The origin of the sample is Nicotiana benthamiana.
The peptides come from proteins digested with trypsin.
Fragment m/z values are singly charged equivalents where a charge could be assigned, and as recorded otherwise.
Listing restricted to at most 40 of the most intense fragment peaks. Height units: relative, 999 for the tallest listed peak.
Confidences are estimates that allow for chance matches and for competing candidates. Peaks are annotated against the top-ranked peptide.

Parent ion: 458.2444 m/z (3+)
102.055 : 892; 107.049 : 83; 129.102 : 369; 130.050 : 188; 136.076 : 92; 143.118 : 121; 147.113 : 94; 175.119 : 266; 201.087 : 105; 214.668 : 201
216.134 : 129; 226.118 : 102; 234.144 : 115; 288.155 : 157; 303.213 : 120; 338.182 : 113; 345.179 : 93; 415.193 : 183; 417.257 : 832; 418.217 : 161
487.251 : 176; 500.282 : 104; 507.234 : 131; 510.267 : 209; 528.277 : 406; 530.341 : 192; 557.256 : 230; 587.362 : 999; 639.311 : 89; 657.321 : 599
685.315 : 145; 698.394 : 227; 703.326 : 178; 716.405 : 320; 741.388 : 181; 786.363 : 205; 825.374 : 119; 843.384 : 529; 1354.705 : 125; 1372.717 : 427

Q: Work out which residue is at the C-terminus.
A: Arginine, i.e. R.

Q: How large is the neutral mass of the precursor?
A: 1371.711 Da, i.e. (m/z − 1.00728) × 3.

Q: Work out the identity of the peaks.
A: 175.119 -> y1, 303.213 -> y2, 417.257 -> y3, 530.341 -> y4, 587.362 -> y5, 716.405 -> y6, 415.193 -> b3, 528.277 -> b4, 657.321 -> b5, 786.363 -> b6, 843.384 -> b7, 698.394 -> y6-H2O, 510.267 -> b4-H2O, 639.311 -> b5-H2O, 825.374 -> b7-H2O, 102.055 -> a1, 500.282 -> a4, 1372.717 -> precursor

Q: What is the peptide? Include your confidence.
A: ERELEEGINKR
Certainty: very strong, 99%
Close rivals: n/a

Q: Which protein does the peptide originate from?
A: Large ribosomal subunit protein uL29c (LOC104216702, A0A1U7VAR5, Nicotiana sylvestris), residues 120 to 130; number of other genes with the same peptide: 4.

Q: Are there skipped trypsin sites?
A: 2: after R2 and K10.